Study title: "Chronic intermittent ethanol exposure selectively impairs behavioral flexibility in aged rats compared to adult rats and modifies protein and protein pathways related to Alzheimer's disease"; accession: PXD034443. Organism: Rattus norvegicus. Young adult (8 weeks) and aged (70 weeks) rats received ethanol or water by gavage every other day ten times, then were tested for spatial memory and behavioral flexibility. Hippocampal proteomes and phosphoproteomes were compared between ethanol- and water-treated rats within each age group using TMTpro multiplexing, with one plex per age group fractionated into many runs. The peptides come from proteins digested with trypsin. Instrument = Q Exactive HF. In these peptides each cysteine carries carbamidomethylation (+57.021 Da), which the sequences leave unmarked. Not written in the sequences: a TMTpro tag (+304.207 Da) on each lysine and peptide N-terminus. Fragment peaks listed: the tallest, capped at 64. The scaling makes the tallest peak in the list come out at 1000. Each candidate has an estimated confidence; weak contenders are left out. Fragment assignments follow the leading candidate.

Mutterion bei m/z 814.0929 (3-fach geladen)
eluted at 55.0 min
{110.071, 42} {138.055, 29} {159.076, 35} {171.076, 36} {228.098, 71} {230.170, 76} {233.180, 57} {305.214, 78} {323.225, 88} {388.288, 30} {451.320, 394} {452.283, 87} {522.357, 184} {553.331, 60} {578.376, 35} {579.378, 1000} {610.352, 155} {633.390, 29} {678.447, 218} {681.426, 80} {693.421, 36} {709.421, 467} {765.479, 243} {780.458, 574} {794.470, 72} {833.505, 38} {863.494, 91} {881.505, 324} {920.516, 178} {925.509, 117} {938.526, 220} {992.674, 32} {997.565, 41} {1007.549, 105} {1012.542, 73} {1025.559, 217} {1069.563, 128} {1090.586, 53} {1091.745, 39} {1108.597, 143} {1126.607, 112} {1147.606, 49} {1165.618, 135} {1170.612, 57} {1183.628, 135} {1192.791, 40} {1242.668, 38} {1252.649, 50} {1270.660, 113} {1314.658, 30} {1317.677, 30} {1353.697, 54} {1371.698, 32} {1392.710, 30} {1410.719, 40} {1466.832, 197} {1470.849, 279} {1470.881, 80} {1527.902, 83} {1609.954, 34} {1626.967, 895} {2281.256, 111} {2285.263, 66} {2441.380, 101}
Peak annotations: 451.320 is y1, 522.357 is y2, 579.378 is y3, 678.447 is y4, 765.479 is y5, 925.509 is y6, 1012.542 is y7, 1069.563 is y8, 1170.612 is y9, 1314.658 is y11, 452.283 is b1, 553.331 is b2, 610.352 is b3, 709.421 is b4, 780.458 is b5, 881.505 is b6, 938.526 is b7, 1025.559 is b8, 1126.607 is b9, 1183.628 is b10, 1270.660 is b11, 1371.698 is b12, 863.494 is b6-H2O, 920.516 is b7-H2O, 1007.549 is b8-H2O, 1108.597 is b9-H2O, 1165.618 is b10-H2O, 1252.649 is b11-H2O, 1353.697 is b12-H2O, 1410.719 is b13-H2O, 681.426 is a4, 997.565 is a8, 1242.668 is a11, 159.076 is int(TG), 305.214 is cleaved tag
Candidates, best first: {"FTGVATGSTGSTGSCSVGAK": "very strong"}
Chemical formula: C90[13C]14H172N24[15N]4O36S
Theoretical neutral mass: 2439.2561 Da
Matched intensity: 69%
Bond coverage: 19 of 19
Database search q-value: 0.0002
Observed mass: 2439.257 Da